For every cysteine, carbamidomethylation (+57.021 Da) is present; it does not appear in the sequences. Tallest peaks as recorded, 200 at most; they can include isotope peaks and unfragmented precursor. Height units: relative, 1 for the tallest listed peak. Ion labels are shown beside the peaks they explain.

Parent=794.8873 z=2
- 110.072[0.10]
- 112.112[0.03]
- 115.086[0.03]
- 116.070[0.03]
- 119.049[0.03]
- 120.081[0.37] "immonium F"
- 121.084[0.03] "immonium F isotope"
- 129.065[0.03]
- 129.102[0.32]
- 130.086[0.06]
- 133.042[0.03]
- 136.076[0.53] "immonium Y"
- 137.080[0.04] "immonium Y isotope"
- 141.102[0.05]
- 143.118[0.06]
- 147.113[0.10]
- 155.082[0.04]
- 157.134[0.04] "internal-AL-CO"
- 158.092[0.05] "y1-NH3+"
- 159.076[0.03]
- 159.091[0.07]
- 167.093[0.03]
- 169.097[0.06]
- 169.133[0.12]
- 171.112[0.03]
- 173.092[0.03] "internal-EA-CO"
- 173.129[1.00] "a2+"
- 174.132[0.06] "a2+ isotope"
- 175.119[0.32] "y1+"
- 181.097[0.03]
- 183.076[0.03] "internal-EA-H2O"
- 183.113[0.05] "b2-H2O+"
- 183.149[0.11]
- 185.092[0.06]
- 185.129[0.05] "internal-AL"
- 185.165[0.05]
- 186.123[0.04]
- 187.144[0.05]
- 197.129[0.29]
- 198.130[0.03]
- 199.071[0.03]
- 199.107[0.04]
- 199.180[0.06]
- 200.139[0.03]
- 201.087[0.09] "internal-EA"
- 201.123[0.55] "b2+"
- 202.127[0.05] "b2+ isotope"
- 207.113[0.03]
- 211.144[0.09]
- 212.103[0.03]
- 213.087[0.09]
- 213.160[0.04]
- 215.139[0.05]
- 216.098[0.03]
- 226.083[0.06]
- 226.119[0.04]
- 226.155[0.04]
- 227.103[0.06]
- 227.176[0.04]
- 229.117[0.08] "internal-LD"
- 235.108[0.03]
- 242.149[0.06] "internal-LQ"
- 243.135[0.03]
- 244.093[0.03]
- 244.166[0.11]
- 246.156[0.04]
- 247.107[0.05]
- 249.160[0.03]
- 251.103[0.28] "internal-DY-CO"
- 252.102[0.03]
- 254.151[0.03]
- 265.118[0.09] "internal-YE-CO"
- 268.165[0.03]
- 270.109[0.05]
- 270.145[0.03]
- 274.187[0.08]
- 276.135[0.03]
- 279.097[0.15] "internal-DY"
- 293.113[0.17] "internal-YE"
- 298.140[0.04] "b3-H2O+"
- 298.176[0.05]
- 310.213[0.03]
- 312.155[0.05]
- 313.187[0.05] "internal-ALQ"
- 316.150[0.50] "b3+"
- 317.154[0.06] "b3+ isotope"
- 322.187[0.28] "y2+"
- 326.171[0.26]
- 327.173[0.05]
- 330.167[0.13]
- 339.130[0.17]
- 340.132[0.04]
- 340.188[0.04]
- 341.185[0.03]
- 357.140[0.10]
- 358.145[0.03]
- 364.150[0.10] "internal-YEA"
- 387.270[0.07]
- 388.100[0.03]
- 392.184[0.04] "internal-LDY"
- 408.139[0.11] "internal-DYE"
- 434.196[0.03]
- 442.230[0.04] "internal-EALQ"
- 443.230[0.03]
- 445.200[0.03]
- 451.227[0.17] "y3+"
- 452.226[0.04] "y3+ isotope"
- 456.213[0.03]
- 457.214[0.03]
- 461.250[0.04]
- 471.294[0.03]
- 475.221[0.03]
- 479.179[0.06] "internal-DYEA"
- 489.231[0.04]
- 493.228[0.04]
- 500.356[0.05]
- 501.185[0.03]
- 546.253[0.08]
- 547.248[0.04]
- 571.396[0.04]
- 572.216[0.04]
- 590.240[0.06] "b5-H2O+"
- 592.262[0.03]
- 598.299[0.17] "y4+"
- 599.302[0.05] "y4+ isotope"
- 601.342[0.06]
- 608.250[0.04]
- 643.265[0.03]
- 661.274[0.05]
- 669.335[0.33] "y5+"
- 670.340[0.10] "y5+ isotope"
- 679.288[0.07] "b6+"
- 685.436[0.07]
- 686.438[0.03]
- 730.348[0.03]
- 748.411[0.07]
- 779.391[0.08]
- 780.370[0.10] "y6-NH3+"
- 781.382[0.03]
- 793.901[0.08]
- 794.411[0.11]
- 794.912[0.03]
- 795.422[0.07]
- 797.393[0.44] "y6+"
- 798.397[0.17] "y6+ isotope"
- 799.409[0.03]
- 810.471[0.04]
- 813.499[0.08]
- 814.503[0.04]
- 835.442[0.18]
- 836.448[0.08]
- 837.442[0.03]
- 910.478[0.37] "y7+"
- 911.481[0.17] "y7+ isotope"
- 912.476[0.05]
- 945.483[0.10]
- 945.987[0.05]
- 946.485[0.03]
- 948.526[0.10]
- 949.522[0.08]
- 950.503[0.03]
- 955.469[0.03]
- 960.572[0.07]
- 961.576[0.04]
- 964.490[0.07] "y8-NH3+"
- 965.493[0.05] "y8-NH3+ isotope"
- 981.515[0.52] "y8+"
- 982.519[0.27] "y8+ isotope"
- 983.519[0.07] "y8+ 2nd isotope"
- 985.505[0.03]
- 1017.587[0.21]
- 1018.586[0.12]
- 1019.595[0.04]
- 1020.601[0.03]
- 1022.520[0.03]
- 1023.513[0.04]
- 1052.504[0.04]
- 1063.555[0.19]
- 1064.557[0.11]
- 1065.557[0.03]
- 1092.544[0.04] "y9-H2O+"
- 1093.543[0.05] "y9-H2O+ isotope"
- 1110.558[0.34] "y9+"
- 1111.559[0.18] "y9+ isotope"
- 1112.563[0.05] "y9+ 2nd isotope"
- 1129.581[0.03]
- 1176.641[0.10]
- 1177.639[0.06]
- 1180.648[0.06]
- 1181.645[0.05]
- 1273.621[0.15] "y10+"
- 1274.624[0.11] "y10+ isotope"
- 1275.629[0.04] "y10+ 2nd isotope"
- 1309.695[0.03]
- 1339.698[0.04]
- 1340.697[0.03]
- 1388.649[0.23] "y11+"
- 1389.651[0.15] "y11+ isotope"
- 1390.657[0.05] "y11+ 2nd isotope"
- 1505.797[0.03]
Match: SLDYEALQAFEFR
Estimated probability: 99%
Mods: none
Elemental formula: C73H105N17O23
Bonds covered: 11 of 12
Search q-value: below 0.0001

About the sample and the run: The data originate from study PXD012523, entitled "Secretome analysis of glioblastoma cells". The sample comes from Homo sapiens. Conditioned medium filtered and concentrated (10 kDa), ethanol-precipitated, trypsin in-solution digest, SPE desalting; 1 µg peptide on nano-RSLC C18 50 cm, 180 min gradient, Q Exactive Plus, DDA top15 HCD. Recorded for this sample: strain: LN308 glioblastoma cell line; material: conditioned medium (secretome); medium: serum-free DMEM; extract: ethanol-precipitated proteins, tryptic digest. Protease: trypsin. The peptide ions were fragmented by HCD.